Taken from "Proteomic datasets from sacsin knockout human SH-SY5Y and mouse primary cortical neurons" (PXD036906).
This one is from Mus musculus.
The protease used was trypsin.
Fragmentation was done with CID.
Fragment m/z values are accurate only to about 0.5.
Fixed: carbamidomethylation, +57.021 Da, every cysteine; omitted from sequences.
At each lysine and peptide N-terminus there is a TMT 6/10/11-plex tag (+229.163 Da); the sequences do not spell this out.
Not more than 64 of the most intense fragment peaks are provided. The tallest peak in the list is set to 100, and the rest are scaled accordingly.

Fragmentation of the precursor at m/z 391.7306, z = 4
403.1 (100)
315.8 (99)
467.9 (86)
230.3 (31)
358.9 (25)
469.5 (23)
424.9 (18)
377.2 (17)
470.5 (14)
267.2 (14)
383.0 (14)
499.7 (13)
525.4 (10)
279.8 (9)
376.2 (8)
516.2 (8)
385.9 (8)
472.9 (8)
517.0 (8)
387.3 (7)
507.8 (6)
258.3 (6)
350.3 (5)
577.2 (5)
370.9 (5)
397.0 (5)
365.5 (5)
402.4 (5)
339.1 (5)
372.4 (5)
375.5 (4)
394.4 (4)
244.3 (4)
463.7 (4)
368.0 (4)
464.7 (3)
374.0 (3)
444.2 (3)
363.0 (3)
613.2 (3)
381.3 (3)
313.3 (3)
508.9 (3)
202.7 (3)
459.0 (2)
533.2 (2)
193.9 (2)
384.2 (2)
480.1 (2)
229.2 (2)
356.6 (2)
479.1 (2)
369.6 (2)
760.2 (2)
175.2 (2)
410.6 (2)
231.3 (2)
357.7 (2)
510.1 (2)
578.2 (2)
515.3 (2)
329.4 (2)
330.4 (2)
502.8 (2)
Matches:
1. REDFAPSRK (prob. 0.99)
Modified residues: only the fixed ones; Elemental formula: C63[13C]8H116N18[15N]2O19; Theoretical neutral mass: 1562.8935 Da; Cleavages seen: 6 of 8; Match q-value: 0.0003; Protein: Rho guanine nucleotide exchange factor TIAM1 (Tiam1, Q60610); Residues: 1578-1586; Observed mass: 1562.893 Da; Residues whose order the peaks leave open: R1-E2, P6-S7
Ions assigned: 267.2 -> y2++, 315.8 -> b3++, 358.9 -> y4++, 376.2 -> y1, 394.4 -> y5++, 424.9 -> b5++, 467.9 -> y6++, 525.4 -> y7++